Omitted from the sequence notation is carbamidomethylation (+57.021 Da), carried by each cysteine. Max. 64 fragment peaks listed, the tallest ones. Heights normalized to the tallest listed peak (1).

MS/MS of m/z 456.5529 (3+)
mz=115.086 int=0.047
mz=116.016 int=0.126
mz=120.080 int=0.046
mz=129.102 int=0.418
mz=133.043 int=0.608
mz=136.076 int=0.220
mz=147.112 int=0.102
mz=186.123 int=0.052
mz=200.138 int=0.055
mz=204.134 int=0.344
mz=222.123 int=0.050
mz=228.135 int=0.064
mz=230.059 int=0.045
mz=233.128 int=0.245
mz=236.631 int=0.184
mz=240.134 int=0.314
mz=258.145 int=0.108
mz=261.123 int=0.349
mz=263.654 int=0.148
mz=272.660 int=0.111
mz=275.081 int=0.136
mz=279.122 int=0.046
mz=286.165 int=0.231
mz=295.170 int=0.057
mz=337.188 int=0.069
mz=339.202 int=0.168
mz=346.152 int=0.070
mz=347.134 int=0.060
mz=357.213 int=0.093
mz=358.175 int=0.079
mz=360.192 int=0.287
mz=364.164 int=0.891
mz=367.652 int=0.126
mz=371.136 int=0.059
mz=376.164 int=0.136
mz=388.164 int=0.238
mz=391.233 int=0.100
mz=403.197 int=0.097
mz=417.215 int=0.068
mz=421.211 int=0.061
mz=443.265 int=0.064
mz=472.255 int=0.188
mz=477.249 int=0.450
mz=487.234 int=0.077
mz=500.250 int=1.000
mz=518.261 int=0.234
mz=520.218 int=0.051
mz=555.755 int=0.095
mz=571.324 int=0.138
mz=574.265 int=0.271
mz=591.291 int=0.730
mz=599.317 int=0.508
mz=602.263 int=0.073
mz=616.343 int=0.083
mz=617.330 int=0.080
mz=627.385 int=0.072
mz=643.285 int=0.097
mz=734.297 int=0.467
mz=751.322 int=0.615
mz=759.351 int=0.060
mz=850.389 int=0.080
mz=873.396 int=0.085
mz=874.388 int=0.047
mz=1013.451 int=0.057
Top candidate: EKPYVCNLCGK
Reliability: 0.95
Runners-up: EKPYVCNICGK, probability 0.05
Mass alone cannot separate the I and L versions.
Formula: C58H94N16O18S2 | Theoretical neutral mass: 1366.6373 Da | Precursor error: -0.3 ppm | Explained intensity: 80% | Backbone bonds with an ion: 9 of 10 | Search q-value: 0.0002 | Observed mass: 1366.637 Da | Residues whose order the peaks leave open: E1-K2
Matched peaks (top candidate): 147.11 y1 +K; 204.13 y2 +G; 364.16 y3 +C; 477.25 y4 +L; 591.29 y5 +N; 751.32 y6 +C; 376.16 y6 2+; 850.39 y7 +V; 1013.45 y8 +Y; 555.76 y9 2+ +P; 258.15 b2 +EK; 518.26 b4 +PY; 617.33 b5 +V; 129.10 y1-H2O; 186.12 y2-H2O; 346.15 y3-H2O; 347.13 y3-NH3; 574.27 y5-NH3; 734.30 y6-NH3; 367.65 y6-NH3 2+; 240.13 b2-H2O; 337.19 b3-H2O; 500.25 b4-H2O; 599.32 b5-H2O; 759.35 b6-H2O; 873.40 b7-H2O; 602.26 b10-H2O 2+; 200.14 internal-NL-CO; 228.14 internal-NL; 233.13 internal-PY-CO; 261.12 internal-PY; 275.08 internal-CN; 360.19 internal-PYV; 388.16 internal-CNL; 487.23 internal-VCNL; 520.22 internal-PYVC; 133.04 imm C(cam); 136.08 imm Y; 874.39 b7-H2O isotope

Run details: Recorded for this sample: run type: standard; material: synthetic tryptic peptide pool. How were the spectra acquired? On Orbitrap Fusion ETD, using HCD. Source: synthetic peptides.